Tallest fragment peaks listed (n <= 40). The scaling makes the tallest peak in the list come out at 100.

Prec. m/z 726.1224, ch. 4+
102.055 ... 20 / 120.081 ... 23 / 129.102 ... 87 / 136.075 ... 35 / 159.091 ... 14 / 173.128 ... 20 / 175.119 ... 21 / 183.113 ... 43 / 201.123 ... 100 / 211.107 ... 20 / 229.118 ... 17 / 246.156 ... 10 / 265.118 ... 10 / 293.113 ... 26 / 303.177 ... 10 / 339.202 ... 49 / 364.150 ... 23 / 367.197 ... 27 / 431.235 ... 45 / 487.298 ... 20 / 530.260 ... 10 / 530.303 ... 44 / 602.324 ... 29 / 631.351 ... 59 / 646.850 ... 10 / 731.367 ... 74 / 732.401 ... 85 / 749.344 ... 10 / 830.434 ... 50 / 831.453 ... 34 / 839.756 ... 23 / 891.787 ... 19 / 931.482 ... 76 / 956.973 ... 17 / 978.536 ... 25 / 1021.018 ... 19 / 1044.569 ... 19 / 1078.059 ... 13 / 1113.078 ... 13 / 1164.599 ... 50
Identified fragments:
175.12,y(1)+ +R
303.18,y(2)+ +Q
431.24,y(3)+ +Q
530.30,y(4)+ +V
631.35,y(5)+ +T
732.40,y(6)+ +T
978.54,y(8)+ +FV
1164.60,y(10)+ +GE
646.85,y(11)++ +K
956.97,y(16)++
1021.02,y(17)++ +K
1113.08,y(19)++ +AL
839.76,y(21)+++ +YE
891.79,y(23)+++ +GV
229.12,b(2)+ +EV
211.11,b(2)-H2O+
367.20,b(4)-H2O+
530.26,b(5)-H2O+
102.06,a(1)+
201.12,a(2)+
265.12,internal YE-CO
293.11,internal YE
364.15,internal YEA
120.08,imm F
136.08,imm Y
159.09,imm W
Sequence: EVGVYEALKDDSW[Trp->Kynurenin]LKGEFVTTVQQR (80%)
Observed mass: 2900.460 Da

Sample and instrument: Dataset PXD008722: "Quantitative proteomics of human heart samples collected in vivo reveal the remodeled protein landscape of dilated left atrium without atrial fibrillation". Species sampled: Homo sapiens. Sample conditions: material: right atrium biopsy; clinical group: mitral valve regurgitation; fraction: 4. Peptides were produced with trypsin as the protease. Instrument used: Q Exactive. Fragmentation used: HCD.